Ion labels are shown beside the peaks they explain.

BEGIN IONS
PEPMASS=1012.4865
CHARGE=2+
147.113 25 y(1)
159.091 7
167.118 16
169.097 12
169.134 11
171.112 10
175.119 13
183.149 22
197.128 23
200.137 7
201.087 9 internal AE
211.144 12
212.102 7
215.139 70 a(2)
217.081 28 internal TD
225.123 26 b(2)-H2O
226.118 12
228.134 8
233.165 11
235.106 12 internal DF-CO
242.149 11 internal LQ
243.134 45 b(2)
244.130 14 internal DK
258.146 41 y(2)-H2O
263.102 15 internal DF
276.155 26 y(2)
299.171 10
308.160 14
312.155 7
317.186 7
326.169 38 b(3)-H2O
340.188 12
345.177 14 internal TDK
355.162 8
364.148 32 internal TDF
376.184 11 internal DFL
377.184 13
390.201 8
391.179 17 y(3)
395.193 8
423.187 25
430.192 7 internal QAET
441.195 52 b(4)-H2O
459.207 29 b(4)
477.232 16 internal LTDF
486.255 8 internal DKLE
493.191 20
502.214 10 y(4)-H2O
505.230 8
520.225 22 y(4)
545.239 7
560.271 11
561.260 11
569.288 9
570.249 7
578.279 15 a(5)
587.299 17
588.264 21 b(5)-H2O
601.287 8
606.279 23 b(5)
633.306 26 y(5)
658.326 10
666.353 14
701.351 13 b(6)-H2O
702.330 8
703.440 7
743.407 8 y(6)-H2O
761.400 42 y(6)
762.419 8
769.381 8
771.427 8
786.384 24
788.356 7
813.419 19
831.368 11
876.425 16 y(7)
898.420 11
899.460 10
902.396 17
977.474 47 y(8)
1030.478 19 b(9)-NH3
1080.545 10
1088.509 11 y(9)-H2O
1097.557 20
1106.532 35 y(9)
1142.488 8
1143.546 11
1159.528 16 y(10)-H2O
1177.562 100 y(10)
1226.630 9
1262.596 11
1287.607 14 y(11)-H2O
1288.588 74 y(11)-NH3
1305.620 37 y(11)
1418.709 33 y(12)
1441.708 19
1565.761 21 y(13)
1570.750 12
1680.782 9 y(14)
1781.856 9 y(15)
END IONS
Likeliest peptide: ELTDFLQAETDKLEDEK
Probability correct: 0.99
PTMs: none
Elemental formula: C87H138N20O35
Calculated mass: 2022.9633 Da
Cleavages seen: 15 of 16
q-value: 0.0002
Precursor neutral mass: 2022.958 Da

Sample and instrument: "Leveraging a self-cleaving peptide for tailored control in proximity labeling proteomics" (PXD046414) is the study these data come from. organism=Homo sapiens. Recorded for this sample: material: cells; extract: streptavidin pull-down of biotinylated proteins. Cleavage enzyme: trypsin. For these measurements the instrument was Q Exactive HF. Fragment peaks have been charge-reduced to 1+ wherever their charge could be determined.